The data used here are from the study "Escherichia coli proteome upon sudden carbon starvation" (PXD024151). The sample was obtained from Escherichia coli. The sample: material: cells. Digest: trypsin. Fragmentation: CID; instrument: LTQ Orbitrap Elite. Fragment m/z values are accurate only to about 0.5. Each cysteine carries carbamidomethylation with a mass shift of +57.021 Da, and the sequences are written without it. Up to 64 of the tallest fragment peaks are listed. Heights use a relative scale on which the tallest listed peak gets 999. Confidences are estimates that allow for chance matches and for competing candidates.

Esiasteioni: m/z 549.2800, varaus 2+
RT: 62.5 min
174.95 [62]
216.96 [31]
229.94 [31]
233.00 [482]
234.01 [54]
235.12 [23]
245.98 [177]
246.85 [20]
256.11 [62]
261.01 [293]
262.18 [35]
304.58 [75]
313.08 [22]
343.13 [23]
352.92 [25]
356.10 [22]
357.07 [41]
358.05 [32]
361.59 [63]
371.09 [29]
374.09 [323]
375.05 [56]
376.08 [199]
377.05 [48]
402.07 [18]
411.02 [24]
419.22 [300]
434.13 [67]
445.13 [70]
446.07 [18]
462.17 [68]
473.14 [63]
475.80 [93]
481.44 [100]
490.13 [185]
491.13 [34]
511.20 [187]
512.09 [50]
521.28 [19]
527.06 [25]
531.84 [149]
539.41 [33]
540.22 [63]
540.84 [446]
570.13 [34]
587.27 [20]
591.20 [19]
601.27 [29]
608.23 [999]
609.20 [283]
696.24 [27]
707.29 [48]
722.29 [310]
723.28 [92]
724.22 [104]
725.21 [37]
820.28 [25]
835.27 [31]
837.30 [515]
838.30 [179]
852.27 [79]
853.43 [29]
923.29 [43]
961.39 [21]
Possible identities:
1) FLDNPHQAR (prob. 0.99)
Modified residues: none
Formula: C48H72N16O14
Monoisotopic mass: 1096.5414 Da
Cleavages seen: 8 of 8
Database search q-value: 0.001
Taxon: Escherichia coli
Peptide ends: one end was not made by the enzyme
Ion assignments: 174.95 y1; 233.00 a2; 245.98 y2; 256.11 y4^2+; 261.01 b2; 304.58 y5^2+; 356.10 y3-H2O; 357.07 y3-NH3; 361.59 y6^2+; 374.09 y3; 375.05 y3 isotope; 376.08 b3; 377.05 b3 isotope; 419.22 y7^2+; 473.14 b4-NH3; 475.80 y8^2+; 490.13 b4; 491.13 b4 isotope; 511.20 y4; 512.09 y4 isotope; 540.22 p-H2O^2+; 570.13 b5-NH3; 587.27 b5; 591.20 y5-NH3; 608.23 y5; 609.20 y5 isotope; 696.24 a6; 707.29 b6-NH3; 722.29 y6; 723.28 y6 isotope; 724.22 b6; 725.21 b6 isotope; 820.28 y7-NH3; 835.27 b7-NH3; 837.30 y7; 838.30 y7 isotope; 852.27 b7; 853.43 b7 isotope; 923.29 b8